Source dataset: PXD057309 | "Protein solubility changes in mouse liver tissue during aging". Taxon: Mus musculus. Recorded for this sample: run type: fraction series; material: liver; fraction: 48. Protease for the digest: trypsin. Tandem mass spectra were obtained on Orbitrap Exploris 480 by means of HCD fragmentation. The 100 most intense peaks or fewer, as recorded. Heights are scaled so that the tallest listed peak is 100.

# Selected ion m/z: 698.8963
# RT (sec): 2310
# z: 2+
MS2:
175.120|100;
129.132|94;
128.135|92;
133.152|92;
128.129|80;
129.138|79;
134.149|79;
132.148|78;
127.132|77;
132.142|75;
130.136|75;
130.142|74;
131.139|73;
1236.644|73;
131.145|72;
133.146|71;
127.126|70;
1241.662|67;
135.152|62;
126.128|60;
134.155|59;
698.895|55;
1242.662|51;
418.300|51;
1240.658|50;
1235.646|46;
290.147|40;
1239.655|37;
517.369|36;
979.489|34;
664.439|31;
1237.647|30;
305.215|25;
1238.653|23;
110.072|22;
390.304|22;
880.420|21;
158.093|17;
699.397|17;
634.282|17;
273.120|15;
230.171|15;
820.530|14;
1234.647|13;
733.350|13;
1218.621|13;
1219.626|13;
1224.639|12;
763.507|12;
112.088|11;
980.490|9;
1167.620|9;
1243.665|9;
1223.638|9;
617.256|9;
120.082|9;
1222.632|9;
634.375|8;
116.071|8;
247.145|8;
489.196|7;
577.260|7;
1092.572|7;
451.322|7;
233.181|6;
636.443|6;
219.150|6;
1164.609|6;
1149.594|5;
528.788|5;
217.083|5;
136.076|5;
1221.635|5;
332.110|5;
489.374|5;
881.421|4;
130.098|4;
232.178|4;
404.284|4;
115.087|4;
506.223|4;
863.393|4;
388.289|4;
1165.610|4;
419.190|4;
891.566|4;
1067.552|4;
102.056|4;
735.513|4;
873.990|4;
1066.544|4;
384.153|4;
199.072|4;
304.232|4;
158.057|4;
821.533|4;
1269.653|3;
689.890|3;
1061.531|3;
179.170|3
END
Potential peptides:
* [TMTpro]-LVFVGASEDR [very strong]
Error: +7.0 ppm | Matched intensity: 76% | Organism: Mus musculus | Observed mass: 1395.778 Da
Fragment assignments: y1 = 175.12, tag reporter = 129.13, tag reporter = 128.14, tag reporter = 133.15, tag reporter = 128.13, tag reporter = 129.14, tag reporter = 134.15, tag reporter = 132.15, tag reporter = 127.13, tag reporter = 132.14, tag reporter = 130.14, tag reporter = 130.14, tag reporter = 131.14, tag reporter = 131.15, tag reporter = 133.15, tag reporter = 127.13, tag reporter = 135.15, tag reporter = 126.13, tag reporter = 134.16, p++ = 698.90, b1 = 418.30, y2 = 290.15, b2 = 517.37, y9 = 979.49, b3 = 664.44, tag ion = 305.22, a1 = 390.30, y8 = 880.42, y1-NH3 = 158.09, p++ isotope = 699.40, y6 = 634.28, y2-NH3 = 273.12, b5 = 820.53, y7 = 733.35, b4 = 763.51, imm(R-NH3) = 112.09, y9 isotope = 980.49, y6-NH3 = 617.26, imm(F) = 120.08, internal-VF = 247.15, y4-NH3 = 489.20, y5 = 577.26, a3 = 636.44, internal-VF-CO = 219.15, internal-SE = 217.08, internal-SED = 332.11, a2 = 489.37, y8 isotope = 881.42, y4 = 506.22, y8-NH3 = 863.39, y3 = 419.19, b6 = 891.57, imm(E) = 102.06, a4 = 735.51, internal-SE-H2O = 199.07, b5 isotope = 821.53, p-H2O++ = 689.89